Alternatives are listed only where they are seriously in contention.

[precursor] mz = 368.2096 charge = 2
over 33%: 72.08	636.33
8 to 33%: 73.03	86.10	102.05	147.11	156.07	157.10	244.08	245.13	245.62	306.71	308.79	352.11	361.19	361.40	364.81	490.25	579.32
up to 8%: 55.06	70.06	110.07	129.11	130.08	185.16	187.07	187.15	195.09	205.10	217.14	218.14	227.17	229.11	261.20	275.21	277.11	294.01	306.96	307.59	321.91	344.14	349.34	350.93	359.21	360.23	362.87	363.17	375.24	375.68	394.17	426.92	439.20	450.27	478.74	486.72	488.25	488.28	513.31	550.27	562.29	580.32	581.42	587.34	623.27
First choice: VGEGFVK, more likely than not, 70%; VGTM[+15.9949]IAK, less likely, 10%; anything else, less likely, 20%
Fragment annotation, taking the likeliest candidate: 72.08 is immonium V; 130.08 is y(1)-NH3; 147.11 is y(1); 157.10 is b(2); 187.07 is internal GE; 375.24 is y(3)-H2O; 450.27 is y(4); 562.29 is y(5)-NH3; 636.33 is y(6)

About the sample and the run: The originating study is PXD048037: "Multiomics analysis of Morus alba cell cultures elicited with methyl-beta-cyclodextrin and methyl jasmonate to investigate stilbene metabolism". The sample was sourced from Morus alba. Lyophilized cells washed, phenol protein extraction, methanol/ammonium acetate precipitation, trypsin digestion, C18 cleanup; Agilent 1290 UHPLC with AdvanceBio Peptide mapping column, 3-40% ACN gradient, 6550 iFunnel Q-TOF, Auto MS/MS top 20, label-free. Proteolysis: trypsin. These are CID spectra acquired on 6550 iFunnel Q-TOF LC/MS.